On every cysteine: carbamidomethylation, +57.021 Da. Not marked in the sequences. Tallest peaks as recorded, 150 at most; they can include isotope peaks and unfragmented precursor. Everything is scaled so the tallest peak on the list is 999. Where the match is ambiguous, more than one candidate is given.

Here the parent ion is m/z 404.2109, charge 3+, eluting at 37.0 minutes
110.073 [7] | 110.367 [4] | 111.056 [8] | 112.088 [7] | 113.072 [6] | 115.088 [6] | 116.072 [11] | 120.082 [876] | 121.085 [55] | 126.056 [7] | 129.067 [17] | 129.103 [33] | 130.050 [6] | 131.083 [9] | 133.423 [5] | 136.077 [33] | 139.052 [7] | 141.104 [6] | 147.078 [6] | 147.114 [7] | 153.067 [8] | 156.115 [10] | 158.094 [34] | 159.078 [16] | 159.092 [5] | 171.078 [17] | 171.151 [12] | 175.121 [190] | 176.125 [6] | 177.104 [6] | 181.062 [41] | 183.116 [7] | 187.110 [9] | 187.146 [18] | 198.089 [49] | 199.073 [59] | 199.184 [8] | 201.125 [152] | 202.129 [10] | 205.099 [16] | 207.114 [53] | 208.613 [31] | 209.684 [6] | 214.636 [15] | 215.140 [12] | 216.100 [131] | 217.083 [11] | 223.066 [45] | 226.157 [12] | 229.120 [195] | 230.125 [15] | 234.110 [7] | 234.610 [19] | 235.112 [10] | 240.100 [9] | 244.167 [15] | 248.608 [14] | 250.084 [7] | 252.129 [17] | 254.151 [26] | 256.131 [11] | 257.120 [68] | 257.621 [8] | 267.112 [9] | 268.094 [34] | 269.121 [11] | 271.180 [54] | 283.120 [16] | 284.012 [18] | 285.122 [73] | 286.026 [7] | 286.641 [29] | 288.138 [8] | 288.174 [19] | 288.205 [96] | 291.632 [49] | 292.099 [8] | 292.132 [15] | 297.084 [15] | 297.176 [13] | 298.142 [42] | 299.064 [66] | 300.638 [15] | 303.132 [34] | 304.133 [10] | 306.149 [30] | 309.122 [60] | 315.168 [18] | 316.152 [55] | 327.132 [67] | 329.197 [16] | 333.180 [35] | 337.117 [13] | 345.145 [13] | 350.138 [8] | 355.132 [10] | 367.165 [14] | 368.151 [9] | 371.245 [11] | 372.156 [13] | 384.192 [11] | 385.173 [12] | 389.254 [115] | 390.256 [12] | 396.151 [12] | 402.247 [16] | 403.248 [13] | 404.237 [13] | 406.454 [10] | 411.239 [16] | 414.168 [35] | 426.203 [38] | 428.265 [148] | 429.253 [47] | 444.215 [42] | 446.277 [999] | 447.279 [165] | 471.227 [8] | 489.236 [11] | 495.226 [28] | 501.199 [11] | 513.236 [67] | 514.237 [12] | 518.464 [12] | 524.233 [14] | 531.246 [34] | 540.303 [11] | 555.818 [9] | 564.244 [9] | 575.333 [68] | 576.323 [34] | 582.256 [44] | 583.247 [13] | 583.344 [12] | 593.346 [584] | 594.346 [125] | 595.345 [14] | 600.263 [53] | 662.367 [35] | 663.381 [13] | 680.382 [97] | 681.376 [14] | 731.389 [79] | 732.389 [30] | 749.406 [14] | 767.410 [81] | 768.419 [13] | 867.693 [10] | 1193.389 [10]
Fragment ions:
imm(R-NH3) 112.088
imm(F) 120.082
imm(F) isotope 121.085
internal GT-CO 131.083
y1-NH3 158.094
internal GT 159.078
y1 175.121
y1 isotope 176.125
internal FG-CO 177.104
internal TL-CO 187.146
internal SQ-H2O 198.089
internal ES-H2O 199.073
a2 201.125
a2 isotope 202.129
internal FG 205.099
internal SF-CO 207.114
y4-H2O++ 214.636
internal TL 215.140
internal SQ 216.100
internal ES 217.083
b2 229.120
b2 isotope 230.125
internal SF 235.112
y2-NH3 271.180
internal SQS-H2O 285.122
internal FGT-H2O 288.138
y5-H2O++ 288.174
y2 288.205
internal SFG 292.132
y5++ 297.176
b3-H2O 298.142
internal SQS 303.132
internal SQS isotope 304.133
internal FGT 306.149
b3 316.152
internal ESQ-H2O 327.132
internal ESQ 345.145
y3-H2O 371.245
y3 389.254
y3 isotope 390.256
b4-H2O 426.203
y4-H2O 428.265
y4-NH3 429.253
b4 444.215
y4 446.277
y4 isotope 447.279
b5-H2O 513.236
b5-H2O isotope 514.237
b5 531.246
y5-H2O 575.333
y5-NH3 576.323
y5 593.346
y5 isotope 594.346
y5 2nd isotope 595.345
b6-H2O 600.263
y6-H2O 662.367
y6 680.382
y7-H2O 749.406
y7 767.410
y7 isotope 768.419
Peptide candidates:
  VESQSSFGTLR | very strong
Mods: none
Intensity explained: 78%
Cleavages seen: 9 of 10
Protein match: Gasdermin-E (GSDME, O60443)
Protein's organism: Homo sapiens

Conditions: The origin of the sample is Homo sapiens. Enzyme: trypsin. Fragmentation used: HCD.